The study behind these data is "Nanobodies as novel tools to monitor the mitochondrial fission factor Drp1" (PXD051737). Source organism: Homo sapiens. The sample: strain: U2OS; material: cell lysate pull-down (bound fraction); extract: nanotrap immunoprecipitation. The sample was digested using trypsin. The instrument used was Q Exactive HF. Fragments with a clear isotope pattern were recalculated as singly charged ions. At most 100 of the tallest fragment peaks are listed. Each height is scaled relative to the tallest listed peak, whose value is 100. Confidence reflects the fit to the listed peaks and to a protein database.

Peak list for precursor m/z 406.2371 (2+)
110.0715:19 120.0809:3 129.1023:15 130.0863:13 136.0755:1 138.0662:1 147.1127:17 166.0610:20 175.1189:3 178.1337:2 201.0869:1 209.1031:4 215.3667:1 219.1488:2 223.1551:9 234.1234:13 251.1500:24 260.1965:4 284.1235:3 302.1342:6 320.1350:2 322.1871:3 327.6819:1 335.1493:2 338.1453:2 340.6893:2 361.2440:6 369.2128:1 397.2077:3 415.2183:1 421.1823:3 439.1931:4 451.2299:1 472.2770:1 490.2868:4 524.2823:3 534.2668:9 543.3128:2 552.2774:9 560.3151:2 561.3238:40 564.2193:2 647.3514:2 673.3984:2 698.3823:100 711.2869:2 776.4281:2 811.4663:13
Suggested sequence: IHAETLK
ID confidence: 50%
Alternative assignments: HLAETLK 45%
Observed mass: 810.460 Da
Labelled peaks for the first candidate: immonium H (110.0715) | y1-H2O (129.1023) | y1-NH3 (130.0863) | y1 (147.1127) | internal-AE (201.0869) | internal-HA (209.1031) | a2 (223.1551) | b2 (251.1500) | y2 (260.1965) | internal-AET-H2O (284.1235) | internal-AET (302.1342) | internal-HAE-H2O (320.1350) | b3 (322.1871) | internal-HAE (338.1453) | y6-H2O^2 (340.6893) | y3 (361.2440) | internal-AETL (415.2183) | internal-HAET (439.1931) | b4 (451.2299) | y4-H2O (472.2770) | y4 (490.2868) | a5 (524.2823) | b5-H2O (534.2668) | y5-H2O (543.3128) | b5 (552.2774) | y5 (561.3238) | b6-H2O (647.3514) | y6 (698.3823) | p (811.4663)